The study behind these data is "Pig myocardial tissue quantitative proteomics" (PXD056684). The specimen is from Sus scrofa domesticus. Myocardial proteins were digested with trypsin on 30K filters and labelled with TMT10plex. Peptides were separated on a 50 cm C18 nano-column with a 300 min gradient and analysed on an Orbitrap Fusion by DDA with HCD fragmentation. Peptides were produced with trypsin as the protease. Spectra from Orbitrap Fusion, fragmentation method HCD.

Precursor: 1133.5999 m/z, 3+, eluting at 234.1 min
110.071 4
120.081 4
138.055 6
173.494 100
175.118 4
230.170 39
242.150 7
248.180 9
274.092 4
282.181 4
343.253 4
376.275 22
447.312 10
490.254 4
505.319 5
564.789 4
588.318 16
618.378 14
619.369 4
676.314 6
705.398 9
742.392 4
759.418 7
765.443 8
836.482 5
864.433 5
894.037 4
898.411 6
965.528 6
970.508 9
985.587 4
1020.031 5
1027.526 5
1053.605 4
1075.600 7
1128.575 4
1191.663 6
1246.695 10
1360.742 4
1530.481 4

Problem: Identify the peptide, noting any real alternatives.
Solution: (+229.16)-EQTPGK(+100.02)GTLEDQIIQANPALEAFGNAK(+229.16) - good

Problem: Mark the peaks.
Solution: 230.170: tag ion; 376.275: y1+; 588.318: b3+; 618.378: y4+; 1246.695: y10+; 447.312: y2+; 970.508: b6+; 765.443: y5+; 965.528: y7+; 836.482: y6+; 1020.031: b16++; 1027.526: b7+; 1128.575: b8+; 1360.742: y11+; 564.789: b8++; 282.181: int(PAL); 742.392: b5+; 120.081: imm. F

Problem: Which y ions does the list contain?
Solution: y1, y2, y4, y5, y6, y7, y10 and y11.

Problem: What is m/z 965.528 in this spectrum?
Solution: You are looking at y7+ at m/z 965.528, which corresponds to the last 7 residues (EAFGNAK), charge 1+.

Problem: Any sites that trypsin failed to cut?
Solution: Missed sites: 0.

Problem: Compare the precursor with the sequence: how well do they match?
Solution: The mass error is +0.2 ppm, as the calculated m/z is 1133.5996.